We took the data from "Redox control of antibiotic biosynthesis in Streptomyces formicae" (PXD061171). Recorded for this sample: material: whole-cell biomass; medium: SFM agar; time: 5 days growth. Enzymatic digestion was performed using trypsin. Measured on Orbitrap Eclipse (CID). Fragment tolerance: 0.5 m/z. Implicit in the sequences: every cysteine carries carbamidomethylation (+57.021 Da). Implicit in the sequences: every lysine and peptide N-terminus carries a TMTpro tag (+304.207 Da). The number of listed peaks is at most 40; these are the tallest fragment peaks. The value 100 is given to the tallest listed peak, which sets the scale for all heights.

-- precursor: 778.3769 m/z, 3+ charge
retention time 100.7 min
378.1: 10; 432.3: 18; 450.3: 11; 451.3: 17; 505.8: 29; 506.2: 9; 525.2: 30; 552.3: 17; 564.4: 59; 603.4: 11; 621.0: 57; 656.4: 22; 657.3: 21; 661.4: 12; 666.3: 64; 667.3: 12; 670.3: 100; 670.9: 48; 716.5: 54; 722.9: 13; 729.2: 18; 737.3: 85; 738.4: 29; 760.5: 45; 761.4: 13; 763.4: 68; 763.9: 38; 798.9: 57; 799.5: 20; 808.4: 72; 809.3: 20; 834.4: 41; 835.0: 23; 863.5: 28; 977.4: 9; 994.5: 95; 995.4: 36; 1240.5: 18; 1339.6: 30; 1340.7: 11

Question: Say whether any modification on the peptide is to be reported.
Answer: No modifications to list.

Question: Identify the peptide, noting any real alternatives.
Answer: SPNIFFDDVWAANDDFR
Match probability: 99%
Runners-up: nothing close

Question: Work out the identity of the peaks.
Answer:
552.3 → y4
666.3 → y5
737.3 → y6
808.4 → y7
994.5 → y8
603.4 → b3
716.5 → b4
863.5 → b5
432.3 → b5++
505.8 → b6++
1240.5 → b8
621.0 → b8++
1339.6 → b9
670.3 → b9++
763.4 → b10++
798.9 → b11++
834.4 → b12++
661.4 → b9-H2O++
667.3 → y5 M+1
738.4 → y6 M+1
995.4 → y8 M+1
1340.7 → b9 M+1

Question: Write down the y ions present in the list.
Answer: y4, y5, y6, y7 and y8.

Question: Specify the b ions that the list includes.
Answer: b3, b4, b5, b6, b8, b9, b10, b11 and b12.

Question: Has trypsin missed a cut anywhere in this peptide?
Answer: No.